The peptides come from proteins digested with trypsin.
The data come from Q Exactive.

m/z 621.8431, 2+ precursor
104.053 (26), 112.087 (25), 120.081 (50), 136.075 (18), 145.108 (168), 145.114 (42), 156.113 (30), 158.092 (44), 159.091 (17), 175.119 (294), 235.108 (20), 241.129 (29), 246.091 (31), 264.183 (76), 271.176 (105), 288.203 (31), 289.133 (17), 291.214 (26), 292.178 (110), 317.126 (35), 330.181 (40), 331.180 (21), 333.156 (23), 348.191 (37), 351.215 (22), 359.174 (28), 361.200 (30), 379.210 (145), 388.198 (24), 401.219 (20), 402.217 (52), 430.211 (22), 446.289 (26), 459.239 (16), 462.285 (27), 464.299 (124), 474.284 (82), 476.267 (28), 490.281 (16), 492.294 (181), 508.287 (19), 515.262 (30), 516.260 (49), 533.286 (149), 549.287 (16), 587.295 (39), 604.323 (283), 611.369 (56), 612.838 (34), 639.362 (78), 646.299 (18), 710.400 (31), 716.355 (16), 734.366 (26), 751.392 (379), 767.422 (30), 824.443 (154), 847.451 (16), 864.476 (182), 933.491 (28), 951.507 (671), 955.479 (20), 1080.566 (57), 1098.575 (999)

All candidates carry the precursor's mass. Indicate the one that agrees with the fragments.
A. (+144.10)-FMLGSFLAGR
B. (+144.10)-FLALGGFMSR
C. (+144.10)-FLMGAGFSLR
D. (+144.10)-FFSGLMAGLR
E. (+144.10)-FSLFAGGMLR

Result: E, (+144.10)-FSLFAGGMLR. Matched ions (b and y): 4 for A, 4 for B, 6 for C, 6 for D and 16 for E.

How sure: 99%
Peak identities:
| m/z | ion |
|---|---|
| 175.119 | y1+ +R |
| 288.203 | y2+ +L |
| 476.267 | y4+ +GM |
| 533.286 | y5+ +G |
| 604.323 | y6+ +A |
| 751.392 | y7+ +F |
| 864.476 | y8+ +L |
| 951.507 | y9+ +S |
| 292.178 | b1+ +(+144.10)-F |
| 379.210 | b2+ +S |
| 492.294 | b3+ +L |
| 639.362 | b4+ +F |
| 710.400 | b5+ +A |
| 767.422 | b6+ +G |
| 824.443 | b7+ +G |
| 955.479 | b8+ +M |
| 158.092 | y1-NH3+ |
| 271.176 | y2-NH3+ |
| 402.217 | y3-NH3+ |
| 459.239 | y4-NH3+ |
| 516.260 | y5-NH3+ |
| 587.295 | y6-NH3+ |
| 734.366 | y7-NH3+ |
| 847.451 | y8-NH3+ |
| 933.491 | y9-H2O+ |
| 361.200 | b2-H2O+ |
| 474.284 | b3-H2O+ |
| 264.183 | a1+ |
| 351.215 | a2+ |
| 464.299 | a3+ |
| 611.369 | a4+ |
| 612.838 | parent-H2O++ |
| 246.091 | internal GGM |
| 317.126 | internal AGGM |
| 330.181 | internal SLF-H2O |
| 333.156 | internal FAGG |
| 348.191 | internal SLF |
| 359.174 | internal GGML |
| 104.053 | imm(M) |
| 112.087 | imm(R-NH3) |
| 120.081 | imm(F) |
| 145.108 | tag ion |